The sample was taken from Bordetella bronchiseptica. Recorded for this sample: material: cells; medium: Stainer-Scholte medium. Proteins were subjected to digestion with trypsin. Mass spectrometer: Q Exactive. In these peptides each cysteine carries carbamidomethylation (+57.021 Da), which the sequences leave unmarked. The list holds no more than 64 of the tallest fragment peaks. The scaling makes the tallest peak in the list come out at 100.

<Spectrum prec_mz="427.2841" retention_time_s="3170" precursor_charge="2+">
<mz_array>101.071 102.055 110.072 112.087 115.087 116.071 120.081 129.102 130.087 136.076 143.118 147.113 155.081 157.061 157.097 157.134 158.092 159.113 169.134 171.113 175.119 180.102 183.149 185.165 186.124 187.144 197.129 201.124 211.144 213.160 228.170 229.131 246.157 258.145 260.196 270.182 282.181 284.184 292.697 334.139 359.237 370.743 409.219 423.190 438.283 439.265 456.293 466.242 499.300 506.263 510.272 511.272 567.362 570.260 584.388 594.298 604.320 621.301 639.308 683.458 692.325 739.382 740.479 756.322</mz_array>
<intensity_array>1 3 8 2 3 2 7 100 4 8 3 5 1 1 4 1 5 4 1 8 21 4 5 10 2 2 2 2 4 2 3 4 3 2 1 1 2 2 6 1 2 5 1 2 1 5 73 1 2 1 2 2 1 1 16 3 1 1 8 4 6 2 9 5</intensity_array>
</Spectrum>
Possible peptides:
- LGVKPLAR, probability 0.99
Modified residues: none; Theoretical neutral mass: 852.5545 Da; Precursor error: -1.0 ppm; Explained intensity: 71%; Cleavages seen: 7 of 7; Protein: Acetyl-CoA C-acyltransferase (L490_4778, A0ABR4RIR6); Organism: Bordetella bronchiseptica; Residues whose order the peaks leave open: none
Annotated peaks: internal-GV-CO at 129.102, y_4 at 456.293, y_1 at 175.119, y_5 at 584.388, y_7 at 740.479, b_2 at 171.113, y_5²⁺ at 292.697, internal-PL-CO at 183.149, y_4-NH3 at 439.265, y_7²⁺ at 370.743, y_1-NH3 at 158.092, y_6 at 683.458, internal-PL at 211.144, y_2-NH3 at 229.131, internal-GV at 157.097, internal-VK at 228.170, y_2 at 246.157, a_2 at 143.118, y_3 at 359.237, internal-PLA at 282.181, immonium R-NH3 at 112.087, y_5-NH3²⁺ at 284.184, y_5-NH3 at 567.362, b_3 at 270.182, y_4-H2O at 438.283